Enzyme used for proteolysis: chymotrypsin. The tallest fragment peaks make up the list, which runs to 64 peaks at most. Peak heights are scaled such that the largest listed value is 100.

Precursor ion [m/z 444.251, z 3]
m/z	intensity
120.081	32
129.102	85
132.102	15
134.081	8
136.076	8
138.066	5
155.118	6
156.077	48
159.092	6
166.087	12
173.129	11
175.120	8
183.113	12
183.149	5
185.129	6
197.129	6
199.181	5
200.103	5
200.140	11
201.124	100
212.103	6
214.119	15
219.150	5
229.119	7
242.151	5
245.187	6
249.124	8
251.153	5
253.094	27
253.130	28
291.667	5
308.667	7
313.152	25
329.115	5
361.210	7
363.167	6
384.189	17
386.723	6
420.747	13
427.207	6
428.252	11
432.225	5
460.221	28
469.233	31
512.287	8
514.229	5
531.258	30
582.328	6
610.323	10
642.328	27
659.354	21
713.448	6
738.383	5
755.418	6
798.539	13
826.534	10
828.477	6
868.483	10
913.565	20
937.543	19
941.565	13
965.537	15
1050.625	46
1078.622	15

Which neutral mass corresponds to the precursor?
1329.731 Da, calculated as (m/z − 1.00728) × 3.

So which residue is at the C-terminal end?
Histidine [H].

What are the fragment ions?
imm. F	120.081
y1-H2O+	138.066
y1+	156.077
b2+	253.094
y2+	253.130
b6++	361.210
b7+	868.483
a8+	937.543
b8+	965.537
a9+	1050.625
b9+	1078.622

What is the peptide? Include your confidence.
HDAKIRFPLPH (confidence 99%)

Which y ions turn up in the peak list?
y1 and y2.

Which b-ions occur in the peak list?
b2, b6, b7, b8 and b9.